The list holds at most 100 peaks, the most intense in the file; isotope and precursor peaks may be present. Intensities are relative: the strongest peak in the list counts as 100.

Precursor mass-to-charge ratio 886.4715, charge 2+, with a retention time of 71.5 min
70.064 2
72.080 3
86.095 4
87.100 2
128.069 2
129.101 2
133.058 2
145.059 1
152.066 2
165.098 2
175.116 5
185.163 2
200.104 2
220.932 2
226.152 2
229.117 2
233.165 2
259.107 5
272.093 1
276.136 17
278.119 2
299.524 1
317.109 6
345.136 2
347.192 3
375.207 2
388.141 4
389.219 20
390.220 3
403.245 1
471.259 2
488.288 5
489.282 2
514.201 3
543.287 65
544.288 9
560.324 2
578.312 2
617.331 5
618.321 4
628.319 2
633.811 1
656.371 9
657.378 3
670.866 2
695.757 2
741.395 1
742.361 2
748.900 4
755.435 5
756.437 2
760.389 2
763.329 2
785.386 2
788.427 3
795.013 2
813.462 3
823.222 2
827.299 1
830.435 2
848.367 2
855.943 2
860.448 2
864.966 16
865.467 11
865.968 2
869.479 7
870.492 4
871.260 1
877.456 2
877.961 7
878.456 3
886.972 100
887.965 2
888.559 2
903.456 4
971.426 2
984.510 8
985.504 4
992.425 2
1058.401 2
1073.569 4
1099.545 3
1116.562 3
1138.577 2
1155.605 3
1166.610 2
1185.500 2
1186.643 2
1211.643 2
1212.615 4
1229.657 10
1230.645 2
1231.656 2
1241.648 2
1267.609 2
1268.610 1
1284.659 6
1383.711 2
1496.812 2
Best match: FQLVEK(carb)DGGVIPEAAR 90%
Formula: C78H126N22O25; Theoretical neutral mass: 1770.9264 Da; Mass error: +1.1 ppm; Intensity explained: 49%; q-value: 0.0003; From protein: Membrane protein (aniA, I3R6M2)
Marked peaks: 70.06 (imm P), 72.08 (imm V), 86.10 (imm L/I), 175.12 (y1), 229.12 (internal VE), 259.11 (b2-17), 276.14 (b2), 389.22 (b3), 390.22 (b3 iso1), 471.26 (b4-17), 488.29 (b4), 543.29 (y5), 544.29 (y5 iso1), 578.31 (y11^2), 617.33 (b5), 656.37 (y6), 657.38 (y6 iso1), 748.90 (y14^2), 755.44 (y7), 756.44 (y7 iso1), 788.43 (b6), 869.48 (y9), 877.46 (precursor-18^2), 877.96 (precursor-17^2), 878.46 (precursor-17^2 iso1), 903.46 (b7), 984.51 (y10), 1099.55 (b10-17), 1116.56 (b10), 1138.58 (y11-17), 1155.61 (y11), 1211.64 (b11-18), 1212.62 (b11-17), 1229.66 (b11), 1267.61 (y12-17), 1268.61 (y12-17 iso1), 1284.66 (y12), 1383.71 (y13), 1496.81 (y14)

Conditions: Material from Haloferax mediterranei ATCC 33500 was analysed. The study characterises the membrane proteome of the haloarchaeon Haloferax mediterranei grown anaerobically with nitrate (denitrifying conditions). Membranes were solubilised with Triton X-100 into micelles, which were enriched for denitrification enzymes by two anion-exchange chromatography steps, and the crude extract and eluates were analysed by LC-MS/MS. Conditions of this sample: strain: R-4 (ATCC 33500); material: membrane fraction (detergent micelles); genotype: wild type; treatment: anaerobic with 50 mM nitrate (denitrifying); time: 6 days anaerobic incubation; medium: 20% salt water with 0.5% yeast extract; extract: Triton X-100 solubilised membrane proteins; method: reversed-phase peptide LC, positive ESI QTOF, Auto MS/MS. Proteolysis: trypsin. Tandem mass spectra were obtained by CID.